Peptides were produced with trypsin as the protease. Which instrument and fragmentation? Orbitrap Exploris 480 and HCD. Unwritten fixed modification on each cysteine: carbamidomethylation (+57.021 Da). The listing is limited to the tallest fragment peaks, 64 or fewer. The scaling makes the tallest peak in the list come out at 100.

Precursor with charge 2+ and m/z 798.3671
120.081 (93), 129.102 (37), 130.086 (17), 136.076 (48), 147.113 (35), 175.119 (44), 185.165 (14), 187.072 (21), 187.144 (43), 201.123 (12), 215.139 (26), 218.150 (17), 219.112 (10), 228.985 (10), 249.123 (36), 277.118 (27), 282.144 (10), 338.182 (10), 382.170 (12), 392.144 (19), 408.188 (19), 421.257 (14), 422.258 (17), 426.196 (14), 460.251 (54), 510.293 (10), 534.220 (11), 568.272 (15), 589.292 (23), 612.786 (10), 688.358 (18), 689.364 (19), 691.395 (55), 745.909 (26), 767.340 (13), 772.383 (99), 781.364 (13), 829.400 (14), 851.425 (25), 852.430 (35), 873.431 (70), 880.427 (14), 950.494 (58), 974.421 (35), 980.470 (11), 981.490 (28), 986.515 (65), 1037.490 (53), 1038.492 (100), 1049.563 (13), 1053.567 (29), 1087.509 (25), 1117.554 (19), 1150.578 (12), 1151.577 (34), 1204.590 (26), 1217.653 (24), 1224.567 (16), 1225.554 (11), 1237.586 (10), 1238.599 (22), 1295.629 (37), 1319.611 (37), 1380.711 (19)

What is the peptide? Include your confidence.
FEDSMLTPEEIER (0.99)

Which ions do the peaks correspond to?
y6 772.38 | imm(F) 120.08 | y7 873.43 | y8 986.52 | y1 175.12 | y11 1319.61 | a2 249.12 | b2 277.12 | y10 1204.59 | y9 1117.55 | b3 392.14

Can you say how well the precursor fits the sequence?
Theoretical m/z = 798.3665, thus error = +0.7 ppm.

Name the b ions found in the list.
b2 and b3.

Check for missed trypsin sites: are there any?
Zero missed sites.